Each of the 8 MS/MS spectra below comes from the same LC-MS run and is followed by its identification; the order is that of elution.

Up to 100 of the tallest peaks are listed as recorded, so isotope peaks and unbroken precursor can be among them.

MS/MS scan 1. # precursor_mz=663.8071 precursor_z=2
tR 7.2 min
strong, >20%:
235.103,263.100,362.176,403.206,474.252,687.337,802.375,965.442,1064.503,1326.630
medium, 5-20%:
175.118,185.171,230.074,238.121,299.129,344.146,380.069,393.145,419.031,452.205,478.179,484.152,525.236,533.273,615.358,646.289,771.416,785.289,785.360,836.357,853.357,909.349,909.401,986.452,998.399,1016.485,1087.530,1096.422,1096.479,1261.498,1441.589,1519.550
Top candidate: DFVYDNVANNR
Confidence: 0.99
Elemental formula: C57H83N17O20; Measured neutral mass: 1325.600 Da; Order taken from the database: D1-F2, N6-V7
Fragment matches: 175.118 [y1], 230.074 [internal DN], 235.103 [a2], 263.100 [b2], 362.176 [b3], 403.206 [y3], 525.236 [b4], 687.337 [y6], 785.360 [y7-NH3], 802.375 [y7], 836.357 [b7-NH3], 853.357 [b7], 965.442 [y8], 1064.503 [y9]

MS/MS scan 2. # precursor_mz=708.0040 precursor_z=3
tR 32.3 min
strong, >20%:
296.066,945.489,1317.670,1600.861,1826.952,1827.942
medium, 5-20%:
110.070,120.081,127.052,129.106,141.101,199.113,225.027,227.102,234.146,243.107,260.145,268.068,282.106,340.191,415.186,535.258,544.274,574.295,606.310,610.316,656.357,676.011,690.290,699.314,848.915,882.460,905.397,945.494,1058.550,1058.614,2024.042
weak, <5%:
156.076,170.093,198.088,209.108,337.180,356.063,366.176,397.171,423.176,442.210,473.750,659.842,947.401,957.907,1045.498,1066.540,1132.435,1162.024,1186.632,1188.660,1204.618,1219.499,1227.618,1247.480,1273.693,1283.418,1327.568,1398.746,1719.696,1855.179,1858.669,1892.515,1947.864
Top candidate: S(ph)GAPEPTESKLPELAETASK
Confidence: 0.90
Elemental formula: C87H145N22O37P; Measured neutral mass: 2120.990 Da; Order taken from the database: S1-G2, P4-E5, P6-E8, S9-L11, P12-L14, A15-A18, S19-K20
Fragment matches: 127.052 [b2-H3PO4], 198.088 [b3-H3PO4], 225.027 [b2], 227.102 [internal PE], 234.146 [y2], 268.068 [a3], 296.066 [b3], 415.186 [internal PTES], 606.310 [y6], 945.489 [y9], 1273.693 [y12], 1600.861 [y15], 1826.952 [y17], 1827.942 [y17 13C]

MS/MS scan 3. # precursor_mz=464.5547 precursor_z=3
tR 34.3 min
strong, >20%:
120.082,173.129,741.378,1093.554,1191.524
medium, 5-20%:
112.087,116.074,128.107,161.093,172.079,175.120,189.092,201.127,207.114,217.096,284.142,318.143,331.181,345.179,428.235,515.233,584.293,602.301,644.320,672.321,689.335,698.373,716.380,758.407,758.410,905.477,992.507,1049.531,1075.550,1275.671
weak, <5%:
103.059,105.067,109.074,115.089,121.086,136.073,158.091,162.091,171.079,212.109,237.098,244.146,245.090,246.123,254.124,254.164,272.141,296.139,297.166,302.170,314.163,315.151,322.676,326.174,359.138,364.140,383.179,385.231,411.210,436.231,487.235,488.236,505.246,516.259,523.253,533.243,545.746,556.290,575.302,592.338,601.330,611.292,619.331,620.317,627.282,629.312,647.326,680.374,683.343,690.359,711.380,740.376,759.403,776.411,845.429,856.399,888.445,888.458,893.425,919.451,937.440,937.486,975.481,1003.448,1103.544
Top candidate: SITSFPS(ph)FNRR
Confidence: 0.98
Elemental formula: C58H91N18O20P; Measured neutral mass: 1390.642 Da; Order taken from the database: S1-I2, P6-S7, F8-R10
Fragment matches: 112.087 [R-NH3 immonium], 120.082 [F immonium], 121.086 [F immonium 13C], 158.091 [y1-NH3], 173.129 [a2], 175.120 [y1], 201.127 [b2], 302.170 [b3], 331.181 [y5-H3PO4(2+)], 428.235 [y3-NH3], 545.746 [y8(2+)], 575.302 [y4-NH3], 592.338 [y4], 758.407 [y6-H3PO4], 856.399 [y6], 905.477 [y7-H3PO4], 992.507 [y8-H3PO4], 1003.448 [y7], 1093.554 [y9-H3PO4], 1191.524 [y9]

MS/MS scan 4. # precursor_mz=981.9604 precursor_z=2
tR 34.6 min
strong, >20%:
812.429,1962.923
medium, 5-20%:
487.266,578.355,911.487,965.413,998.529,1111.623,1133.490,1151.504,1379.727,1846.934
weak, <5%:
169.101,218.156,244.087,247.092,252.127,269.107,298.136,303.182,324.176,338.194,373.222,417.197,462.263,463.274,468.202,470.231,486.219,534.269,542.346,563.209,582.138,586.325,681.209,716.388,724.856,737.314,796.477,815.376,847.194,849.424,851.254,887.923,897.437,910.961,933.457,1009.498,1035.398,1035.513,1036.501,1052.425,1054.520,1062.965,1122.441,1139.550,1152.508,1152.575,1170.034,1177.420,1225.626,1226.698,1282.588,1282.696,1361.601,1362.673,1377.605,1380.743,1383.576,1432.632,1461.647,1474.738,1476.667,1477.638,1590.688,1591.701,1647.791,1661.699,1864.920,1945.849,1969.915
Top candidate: VSETS(ph)PGNLSVPEVNPTR
Confidence: 0.95
Elemental formula: C79H132N23O33P; Measured neutral mass: 1961.906 Da; Order taken from the database: V1-E3, G7-N8, P12-E13, P16-R18
Fragment matches: 169.101 [b2-H2O], 298.136 [b3-H2O], 373.222 [y3], 417.197 [b4], 470.231 [y4-NH3], 486.219 [b5-H3PO4], 487.266 [y4], 586.325 [y5], 812.429 [y7], 815.376 [y15-H2O(2+)], 911.487 [y8], 965.413 [b9], 998.529 [y9], 1035.398 [b10-NH3], 1052.425 [b10], 1111.623 [y10], 1133.490 [b11-H2O], 1151.504 [b11], 1152.508 [b11 13C], 1282.696 [y12], 1377.605 [b13], 1379.727 [y13], 1476.667 [b14], 1590.688 [b15], 1591.701 [b15 13C], 1647.791 [y15], 1962.923 [prec]

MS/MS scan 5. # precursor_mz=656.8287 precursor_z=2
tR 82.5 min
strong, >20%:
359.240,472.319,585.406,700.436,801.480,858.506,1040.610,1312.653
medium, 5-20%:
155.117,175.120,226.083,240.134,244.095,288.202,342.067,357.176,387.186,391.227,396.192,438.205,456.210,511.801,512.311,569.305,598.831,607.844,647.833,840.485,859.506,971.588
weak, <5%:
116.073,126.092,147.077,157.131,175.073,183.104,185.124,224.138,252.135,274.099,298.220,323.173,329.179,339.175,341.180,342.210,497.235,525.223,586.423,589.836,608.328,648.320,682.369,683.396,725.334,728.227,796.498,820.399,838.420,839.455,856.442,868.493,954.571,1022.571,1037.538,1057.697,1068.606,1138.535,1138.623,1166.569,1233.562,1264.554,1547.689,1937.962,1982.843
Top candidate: SSS(ph)LGTDLIALR
Confidence: 0.95
Elemental formula: C52H94N15O22P; Measured neutral mass: 1311.643 Da; Order taken from the database: none
Fragment matches: 147.077 [a2], 175.073 [b2], 175.120 [y1], 244.095 [b3-H3PO4], 288.202 [y2], 342.067 [b3], 342.210 [y3-NH3], 357.176 [b4-H3PO4], 359.240 [y3], 387.186 [internal LGTD], 472.319 [y4], 585.406 [y5], 607.844 [prec-H3PO4(2+)], 647.833 [prec-H2O(2+)], 648.320 [prec-NH3(2+)], 683.396 [y6-NH3], 700.436 [y6], 801.480 [y7], 840.485 [y8-H2O], 856.442 [b9-H3PO4], 858.506 [y8], 859.506 [y8 13C], 954.571 [y9-NH3], 971.588 [y9], 1040.610 [y10-H3PO4], 1138.535 [b11], 1312.653 [prec]

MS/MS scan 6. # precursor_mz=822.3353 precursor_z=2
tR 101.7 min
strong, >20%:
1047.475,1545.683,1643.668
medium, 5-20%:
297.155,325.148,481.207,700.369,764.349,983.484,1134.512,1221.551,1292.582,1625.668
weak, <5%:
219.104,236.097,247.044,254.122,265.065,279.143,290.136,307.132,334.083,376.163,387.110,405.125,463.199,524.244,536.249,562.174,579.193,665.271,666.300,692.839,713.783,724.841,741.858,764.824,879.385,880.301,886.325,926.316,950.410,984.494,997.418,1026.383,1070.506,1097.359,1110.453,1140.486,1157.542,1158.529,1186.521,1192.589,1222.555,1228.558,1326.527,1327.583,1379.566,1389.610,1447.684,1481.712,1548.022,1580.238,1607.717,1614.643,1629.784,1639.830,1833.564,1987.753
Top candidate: S(ph)PSASSPADVEM(ox)VDR
Confidence: 0.95
Elemental formula: C62H103N18O30PS; Measured neutral mass: 1642.656 Da; Order taken from the database: S1-S3, V10-E11, M12-R15
Fragment matches: 247.044 [b2-H2O], 325.148 [b4-H3PO4], 334.083 [b3-H2O], 524.244 [y9(2+)], 536.249 [y4], 579.193 [b6-H2O], 764.349 [y6], 879.385 [y7], 880.301 [b9], 950.410 [y8], 983.484 [y9-CH4SO], 984.494 [y9-CH4SO 13C], 1047.475 [y9], 1070.506 [y10-CH4SO], 1134.512 [y10], 1157.542 [y11-CH4SO], 1221.551 [y11], 1222.555 [y11 13C], 1292.582 [y12], 1643.668 [prec]

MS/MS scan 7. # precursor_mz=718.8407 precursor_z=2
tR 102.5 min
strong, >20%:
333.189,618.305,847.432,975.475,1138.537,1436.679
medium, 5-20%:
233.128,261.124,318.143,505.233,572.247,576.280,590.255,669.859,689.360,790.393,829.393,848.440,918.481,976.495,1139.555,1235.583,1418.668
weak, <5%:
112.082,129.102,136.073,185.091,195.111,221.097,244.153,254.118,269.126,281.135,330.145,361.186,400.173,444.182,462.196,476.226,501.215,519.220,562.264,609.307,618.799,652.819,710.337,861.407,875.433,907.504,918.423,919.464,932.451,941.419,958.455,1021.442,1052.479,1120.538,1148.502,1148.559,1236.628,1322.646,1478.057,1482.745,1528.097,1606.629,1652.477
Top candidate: GGSPYGAGTLAGDGTR
Confidence: 0.99
Elemental formula: C59H93N19O23; Measured neutral mass: 1435.667 Da; Order taken from the database: G12-D13, G14-R16
Fragment matches: 136.073 [Y immonium], 185.091 [internal SP], 233.128 [internal PY-CO], 261.124 [internal PY], 318.143 [internal PYG], 333.189 [y3], 444.182 [b5-H2O], 462.196 [b5], 501.215 [b6-H2O], 505.233 [y5], 519.220 [b6], 562.264 [a7], 572.247 [b7-H2O], 576.280 [y6], 590.255 [b7], 609.307 [y13-H2O(2+)], 618.305 [y13(2+)], 652.819 [y14-H2O(2+)], 689.360 [y7], 710.337 [prec-NH3(2+)], 790.393 [y8], 847.432 [y9], 848.440 [y9 13C], 861.407 [b10], 918.481 [y10], 932.451 [b11], 958.455 [y11-NH3], 975.475 [y11], 1120.538 [y12-H2O], 1138.537 [y12], 1235.583 [y13], 1322.646 [y14], 1436.679 [prec]

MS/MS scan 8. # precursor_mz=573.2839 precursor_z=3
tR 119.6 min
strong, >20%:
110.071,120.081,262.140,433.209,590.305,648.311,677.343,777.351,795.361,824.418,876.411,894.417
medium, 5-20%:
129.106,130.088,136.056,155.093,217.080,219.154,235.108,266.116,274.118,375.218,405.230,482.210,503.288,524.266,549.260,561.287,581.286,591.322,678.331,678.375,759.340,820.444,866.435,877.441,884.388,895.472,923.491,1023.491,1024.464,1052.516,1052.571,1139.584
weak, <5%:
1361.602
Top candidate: EAIHQSEVFSSQIDK
Confidence: 0.99
Elemental formula: C74H116N20O27; Measured neutral mass: 1716.830 Da; Order taken from the database: E1-S6, D14-K15
Fragment matches: 110.071 [H immonium], 120.081 [F immonium], 130.088 [y1-NH3], 217.080 [internal SE], 235.108 [internal FS], 262.140 [y2], 375.218 [y3], 433.209 [b4-H2O], 503.288 [y4], 561.287 [b5-H2O], 590.305 [y5], 648.311 [b6-H2O], 677.343 [y6], 777.351 [b7-H2O], 795.361 [b7], 824.418 [y7], 866.435 [a8], 876.411 [b8-H2O], 894.417 [b8], 923.491 [y8], 1023.491 [b9-H2O], 1024.464 [b9-NH3], 1052.516 [y9]

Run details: Sample details: organism: Physcomitrella patens. Digestion enzyme: trypsin. Instrument: TripleTOF 5600.